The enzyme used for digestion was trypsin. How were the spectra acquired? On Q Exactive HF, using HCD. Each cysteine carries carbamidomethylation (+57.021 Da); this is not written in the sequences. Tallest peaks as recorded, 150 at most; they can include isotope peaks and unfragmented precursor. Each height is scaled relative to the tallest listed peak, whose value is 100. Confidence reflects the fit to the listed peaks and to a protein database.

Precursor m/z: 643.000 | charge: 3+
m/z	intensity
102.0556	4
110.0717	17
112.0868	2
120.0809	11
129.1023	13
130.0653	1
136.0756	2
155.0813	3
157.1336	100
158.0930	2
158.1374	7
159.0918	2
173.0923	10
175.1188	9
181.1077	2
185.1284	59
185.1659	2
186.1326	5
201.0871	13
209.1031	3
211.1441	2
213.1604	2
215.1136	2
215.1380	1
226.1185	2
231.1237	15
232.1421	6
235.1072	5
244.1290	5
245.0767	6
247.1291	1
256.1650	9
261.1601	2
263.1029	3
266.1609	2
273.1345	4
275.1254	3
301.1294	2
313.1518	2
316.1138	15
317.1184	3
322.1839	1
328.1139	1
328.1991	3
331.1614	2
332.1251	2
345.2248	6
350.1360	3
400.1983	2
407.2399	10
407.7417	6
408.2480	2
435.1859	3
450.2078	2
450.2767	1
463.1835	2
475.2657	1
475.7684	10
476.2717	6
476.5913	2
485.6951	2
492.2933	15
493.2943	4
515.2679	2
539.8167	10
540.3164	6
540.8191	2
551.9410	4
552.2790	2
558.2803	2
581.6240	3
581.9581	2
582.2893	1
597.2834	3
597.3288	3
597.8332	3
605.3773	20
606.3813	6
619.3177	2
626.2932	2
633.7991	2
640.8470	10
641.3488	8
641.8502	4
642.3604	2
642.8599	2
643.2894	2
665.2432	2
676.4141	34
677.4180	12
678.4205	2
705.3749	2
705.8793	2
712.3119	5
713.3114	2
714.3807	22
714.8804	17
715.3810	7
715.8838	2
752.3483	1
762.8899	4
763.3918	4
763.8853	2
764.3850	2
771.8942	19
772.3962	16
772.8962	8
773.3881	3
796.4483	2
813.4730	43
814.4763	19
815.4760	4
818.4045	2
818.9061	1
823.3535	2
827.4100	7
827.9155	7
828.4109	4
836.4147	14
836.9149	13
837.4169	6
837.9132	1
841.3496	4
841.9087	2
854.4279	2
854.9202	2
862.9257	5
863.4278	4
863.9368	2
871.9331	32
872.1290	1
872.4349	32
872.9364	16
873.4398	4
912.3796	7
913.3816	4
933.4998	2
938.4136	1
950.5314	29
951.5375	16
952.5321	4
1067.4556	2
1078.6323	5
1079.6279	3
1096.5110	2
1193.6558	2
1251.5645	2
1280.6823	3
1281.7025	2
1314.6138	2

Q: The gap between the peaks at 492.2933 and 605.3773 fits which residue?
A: Taking the difference yields 113.0840, in agreement with leucine or isoleucine (L/I), residue mass 113.0841.

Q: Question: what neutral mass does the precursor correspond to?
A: Applying (m/z − 1.00728) × 3 yields 1925.978 Da.

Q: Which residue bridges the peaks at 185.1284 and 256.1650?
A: Difference 71.0366, in line with alanine (A) (residue mass 71.0371).

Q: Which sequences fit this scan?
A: ALAEDFSDKHHALFLGR [near certain, 99%]

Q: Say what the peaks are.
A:
ion	m/z
y1	175.1188
y2	232.1421
y3	345.2248
y4	492.2933
y5	605.3773
y6	676.4141
y7	813.4730
y7(2+)	407.2399
y8	950.5314
y8(2+)	475.7684
y9	1078.6323
y9(2+)	539.8167
y10	1193.6558
y10(2+)	597.3288
y11	1280.6823
y11(2+)	640.8470
y12(2+)	714.3807
y13(2+)	771.8942
y14(2+)	836.4147
y15(2+)	871.9331
y15(3+)	581.6240
y16(3+)	619.3177
b2	185.1284
b3	256.1650
b11	1251.5645
b11(2+)	626.2932
y1-17	158.0930
y2-17	215.1136
y3-17	328.1991
y4-17	475.2657
y7-17	796.4483
y8-17	933.4998
y12-18(2+)	705.3749
y13-18(2+)	762.8899
y14-18(2+)	827.4100
y15-18(2+)	862.9257
b10-18	1096.5110
a2	157.1336
AE-28 internal	173.0923
HA-28 internal	181.1077
AE internal	201.0871
HA internal	209.1031
FS internal	235.1072
DK internal	244.1290
ED internal	245.0767
HH-28 internal	247.1291
LF internal	261.1601
DF internal	263.1029
KH internal	266.1609
HH internal	275.1254
SDK-18 internal	313.1518
AED internal	316.1138
SDK internal	331.1614
DFS-18 internal	332.1251
DFS internal	350.1360
AEDF internal	463.1835
Imm-E	102.0556
Imm-H	110.0717
Imm-R-17	112.0868
Imm-F	120.0809
a2 isotope	158.1374
b2 isotope	186.1326
AED internal isotope	317.1184
y7(2+) isotope	407.7417
y8(2+) isotope	476.2717
y4 isotope	493.2943
y9(2+) isotope	540.3164
y9(2+) 2nd isotope	540.8191
y15(3+) isotope	581.9581
y15(3+) 2nd isotope	582.2893
y10(2+) isotope	597.8332
y5 isotope	606.3813
y11(2+) isotope	641.3488
y11(2+) 2nd isotope	641.8502
y6 isotope	677.4180
y6 2nd isotope	678.4205
y12-18(2+) isotope	705.8793
y12(2+) isotope	714.8804
y12(2+) 2nd isotope	715.3810
y12(2+) 3rd isotope	715.8838
y13-18(2+) isotope	763.3918
y13(2+) isotope	772.3962
y13(2+) 2nd isotope	772.8962
y7 isotope	814.4763
y7 2nd isotope	815.4760
y14-18(2+) isotope	827.9155
y14-18(2+) 2nd isotope	828.4109
y14(2+) isotope	836.9149
y14(2+) 2nd isotope	837.4169
y14(2+) 3rd isotope	837.9132
y15-18(2+) isotope	863.4278
y15-18(2+) 2nd isotope	863.9368
y15(2+) isotope	872.4349
y15(2+) 2nd isotope	872.9364
y15(2+) 3rd isotope	873.4398
y8 isotope	951.5375
y9 isotope	1079.6279